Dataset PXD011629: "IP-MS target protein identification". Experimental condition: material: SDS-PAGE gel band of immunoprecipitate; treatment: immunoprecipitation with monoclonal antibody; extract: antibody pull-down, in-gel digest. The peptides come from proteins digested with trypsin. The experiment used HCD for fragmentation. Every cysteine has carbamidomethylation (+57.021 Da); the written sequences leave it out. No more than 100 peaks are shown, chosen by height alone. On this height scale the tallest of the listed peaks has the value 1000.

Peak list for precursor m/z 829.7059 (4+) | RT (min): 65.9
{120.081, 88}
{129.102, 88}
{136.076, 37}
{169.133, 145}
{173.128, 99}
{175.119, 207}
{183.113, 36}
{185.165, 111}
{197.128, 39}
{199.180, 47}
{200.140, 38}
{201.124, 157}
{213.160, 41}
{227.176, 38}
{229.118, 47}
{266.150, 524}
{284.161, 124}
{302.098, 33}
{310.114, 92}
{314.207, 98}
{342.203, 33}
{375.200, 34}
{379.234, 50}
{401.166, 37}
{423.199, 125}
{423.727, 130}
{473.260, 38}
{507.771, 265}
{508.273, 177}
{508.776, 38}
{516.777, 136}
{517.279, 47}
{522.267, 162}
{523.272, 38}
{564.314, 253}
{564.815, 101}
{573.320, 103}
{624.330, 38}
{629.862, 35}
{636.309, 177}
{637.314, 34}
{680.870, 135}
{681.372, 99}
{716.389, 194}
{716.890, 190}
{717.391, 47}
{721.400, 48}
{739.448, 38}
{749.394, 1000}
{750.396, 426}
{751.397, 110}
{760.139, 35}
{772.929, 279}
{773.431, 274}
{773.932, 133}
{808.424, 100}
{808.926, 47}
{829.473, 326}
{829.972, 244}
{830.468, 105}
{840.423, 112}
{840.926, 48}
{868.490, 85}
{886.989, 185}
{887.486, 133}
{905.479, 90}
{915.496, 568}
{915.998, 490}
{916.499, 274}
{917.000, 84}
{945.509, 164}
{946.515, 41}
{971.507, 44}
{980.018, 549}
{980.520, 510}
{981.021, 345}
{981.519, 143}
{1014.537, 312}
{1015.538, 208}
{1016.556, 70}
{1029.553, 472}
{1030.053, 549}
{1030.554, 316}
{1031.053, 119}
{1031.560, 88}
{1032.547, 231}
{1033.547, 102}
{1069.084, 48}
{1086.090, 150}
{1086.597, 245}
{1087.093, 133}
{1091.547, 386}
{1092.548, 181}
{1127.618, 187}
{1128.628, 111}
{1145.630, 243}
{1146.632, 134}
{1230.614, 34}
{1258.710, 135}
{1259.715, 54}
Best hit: DGHLVNLPVSLLVEGDIIALRPGQESFASLR (prob. 98%)
Backbone bonds with an ion: 19 of 30 | Source protein: Transmembrane protein 94 (TMEM94, Q12767) | Position in protein: 171-201 | Taxon: Homo sapiens | Residues the ladder does not order: D1-H3, D16-I17, P22-L30
Ions assigned:
749.39 → b_7
915.50 → y_17^2
980.02 → y_18^2
1030.05 → y_19^2 M+1
266.15 → int(PVS-18)
980.52 → y_18^2 M+1
916.00 → y_17^2 M+1
1029.55 → y_19^2
750.40 → b_7 M+1
1091.55 → y_10
981.02 → y_18^2 M+2
1030.55 → y_19^2 M+2
1014.54 → b_10-18
772.93 → y_14^2
773.43 → y_14^2 M+1
916.50 → y_17^2 M+2
507.77 → b_10-18^2
564.31 → b_11-18^2
1086.60 → y_20^2 M+1
1145.63 → b_11
1032.55 → b_10
1015.54 → b_10-18 M+1
175.12 → y_1
716.39 → y_13^2
716.89 → y_13^2 M+1
1127.62 → b_11-18
886.99 → y_16^2
1092.55 → y_10 M+1
508.27 → b_10-18^2 M+1
636.31 → b_6
945.51 → b_9
522.27 → b_5
201.12 → int(SL)
1086.09 → y_20^2
169.13 → int(PV-28)
981.52 → y_18^2 M+3
516.78 → b_10^2
680.87 → y_12^2
1258.71 → b_12
1146.63 → b_11 M+1
887.49 → y_16^2 M+1
1087.09 → y_20^2 M+2
773.93 → y_14^2 M+2
423.73 → b_8^2
423.20 → b_4
284.16 → int(PVS)
1031.05 → y_19^2 M+3
185.17 → int(LV-28)
1128.63 → b_11-18 M+1
751.40 → b_7 M+2
573.32 → b_11^2
1033.55 → b_10 M+1
564.82 → b_11-18^2 M+1
173.13 → int(SL-28)
681.37 → y_12^2 M+1
314.21 → int(SLL)
310.11 → b_3
120.08 → imm F
917.00 → y_17^2 M+3
1259.72 → b_12 M+1
721.40 → a_7
717.39 → y_13^2 M+2
517.28 → b_10^2 M+1
199.18 → int(LL-28)
229.12 → int(VE)
971.51 → y_18-17^2
213.16 → int(LV)
946.52 → b_9 M+1
197.13 → int(PV)
523.27 → b_5 M+1
227.18 → int(LL)
473.26 → b_9^2
508.78 → b_10-18^2 M+2
624.33 → y_11^2
401.17 → int(VEGD)
183.11 → int(SL-18)
629.86 → b_12^2
637.31 → b_6 M+1
1230.61 → y_11-17
375.20 → b_7^2
302.10 → int(EGD)
342.20 → int(LVE)